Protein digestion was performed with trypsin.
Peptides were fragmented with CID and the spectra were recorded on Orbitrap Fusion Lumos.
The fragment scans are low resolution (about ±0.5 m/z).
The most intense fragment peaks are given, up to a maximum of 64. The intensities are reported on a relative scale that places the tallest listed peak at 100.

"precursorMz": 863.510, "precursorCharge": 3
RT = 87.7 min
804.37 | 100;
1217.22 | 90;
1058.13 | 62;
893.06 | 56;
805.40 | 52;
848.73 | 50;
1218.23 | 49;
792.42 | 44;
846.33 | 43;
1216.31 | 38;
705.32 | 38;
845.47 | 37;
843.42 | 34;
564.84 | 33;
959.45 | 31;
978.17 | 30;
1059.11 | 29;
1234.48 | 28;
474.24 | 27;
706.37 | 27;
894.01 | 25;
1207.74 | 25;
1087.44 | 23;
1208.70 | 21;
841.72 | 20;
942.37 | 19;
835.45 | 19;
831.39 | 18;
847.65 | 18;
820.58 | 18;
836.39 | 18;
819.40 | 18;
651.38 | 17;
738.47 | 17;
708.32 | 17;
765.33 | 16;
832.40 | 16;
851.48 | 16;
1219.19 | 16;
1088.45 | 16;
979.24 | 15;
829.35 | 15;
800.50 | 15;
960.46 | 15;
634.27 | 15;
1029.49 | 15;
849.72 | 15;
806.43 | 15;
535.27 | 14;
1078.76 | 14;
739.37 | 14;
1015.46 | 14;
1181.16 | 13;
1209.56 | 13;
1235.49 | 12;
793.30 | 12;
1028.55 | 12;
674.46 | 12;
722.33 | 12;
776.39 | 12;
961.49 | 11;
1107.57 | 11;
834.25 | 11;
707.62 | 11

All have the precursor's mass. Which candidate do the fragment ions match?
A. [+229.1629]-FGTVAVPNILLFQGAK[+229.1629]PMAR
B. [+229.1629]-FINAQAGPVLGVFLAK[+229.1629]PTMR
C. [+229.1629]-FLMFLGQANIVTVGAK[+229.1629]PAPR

The answer is A. Count of matched b and y ions: 16 for A, 5 for B and 1 for C.

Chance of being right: 0.99
Peak assignments:
- y4, 474.24
- y5, 831.39
- y7, 959.45
- y8, 1087.44
- y9, 1234.48
- y10²⁺, 674.46
- y14²⁺, 893.06
- y16²⁺, 978.17
- b3, 535.27
- b4, 634.27
- b5, 705.32
- b6, 804.37
- b8, 1015.46
- b16²⁺, 1058.13
- b19²⁺, 1207.74
- a6, 776.39
- y15²⁺ or y7-NH3, 942.37
- b6+i, 805.40
- y7+i, 960.46
- y8+i, 1088.45
- y9+i, 1235.49